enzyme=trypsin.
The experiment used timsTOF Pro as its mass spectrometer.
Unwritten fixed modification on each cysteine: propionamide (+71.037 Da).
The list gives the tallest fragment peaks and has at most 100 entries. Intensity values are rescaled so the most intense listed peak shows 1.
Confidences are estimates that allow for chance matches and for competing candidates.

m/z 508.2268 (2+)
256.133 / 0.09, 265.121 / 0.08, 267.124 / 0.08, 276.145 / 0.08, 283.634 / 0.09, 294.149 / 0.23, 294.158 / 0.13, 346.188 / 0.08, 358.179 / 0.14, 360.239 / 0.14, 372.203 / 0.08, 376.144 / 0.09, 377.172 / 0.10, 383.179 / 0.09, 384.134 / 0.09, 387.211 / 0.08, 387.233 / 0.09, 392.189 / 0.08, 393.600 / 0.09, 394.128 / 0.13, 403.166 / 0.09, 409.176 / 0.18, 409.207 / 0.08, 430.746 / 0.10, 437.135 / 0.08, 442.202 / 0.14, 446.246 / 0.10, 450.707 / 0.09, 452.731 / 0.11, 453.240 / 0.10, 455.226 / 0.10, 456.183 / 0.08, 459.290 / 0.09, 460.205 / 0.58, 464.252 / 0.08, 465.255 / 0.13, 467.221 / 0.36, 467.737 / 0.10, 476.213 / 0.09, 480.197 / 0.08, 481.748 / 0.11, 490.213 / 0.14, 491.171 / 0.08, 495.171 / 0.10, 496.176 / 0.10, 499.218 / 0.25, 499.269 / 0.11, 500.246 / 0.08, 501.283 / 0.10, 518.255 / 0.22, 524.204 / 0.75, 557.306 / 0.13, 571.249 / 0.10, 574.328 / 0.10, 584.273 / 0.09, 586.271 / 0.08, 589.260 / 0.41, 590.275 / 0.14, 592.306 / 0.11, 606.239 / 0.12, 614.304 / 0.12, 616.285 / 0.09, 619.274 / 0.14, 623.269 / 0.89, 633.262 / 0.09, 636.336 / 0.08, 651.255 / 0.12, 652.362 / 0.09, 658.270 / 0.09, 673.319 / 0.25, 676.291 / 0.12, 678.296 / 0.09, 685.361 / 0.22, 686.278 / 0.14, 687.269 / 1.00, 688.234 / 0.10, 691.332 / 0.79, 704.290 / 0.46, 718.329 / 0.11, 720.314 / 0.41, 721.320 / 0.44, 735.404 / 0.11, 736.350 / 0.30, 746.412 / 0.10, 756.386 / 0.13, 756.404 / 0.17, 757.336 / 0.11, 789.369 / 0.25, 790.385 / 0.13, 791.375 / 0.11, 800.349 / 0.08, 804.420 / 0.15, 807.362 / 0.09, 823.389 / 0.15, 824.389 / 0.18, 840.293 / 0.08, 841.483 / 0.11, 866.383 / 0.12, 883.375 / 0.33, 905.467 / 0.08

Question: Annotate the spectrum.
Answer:
ion	m/z
y2	294.149
y3	409.176
y4	524.204
y5	687.269
y6	800.349
y4-CH4SO	460.205
y5-CH4SO	623.269
y6-CH4SO	736.350
y7-CH4SO	823.389
b5-H2O	589.260
b6-H2O	704.290
prec-H2O 2+	499.218
YDD internal	394.128

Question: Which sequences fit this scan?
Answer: QSIYDDM[Oxidation]K [very high, 99%]

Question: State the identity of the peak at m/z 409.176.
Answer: m/z 409.176 is assigned as y3, that is, the last 3 residues (DMK), charge 1+.

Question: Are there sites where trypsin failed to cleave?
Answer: None were missed.

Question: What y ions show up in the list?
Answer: y2, y3, y4, y5 and y6.

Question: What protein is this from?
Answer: Excitatory amino acid transporter 2 (SLC1A2, P43004), residues 520 to 527.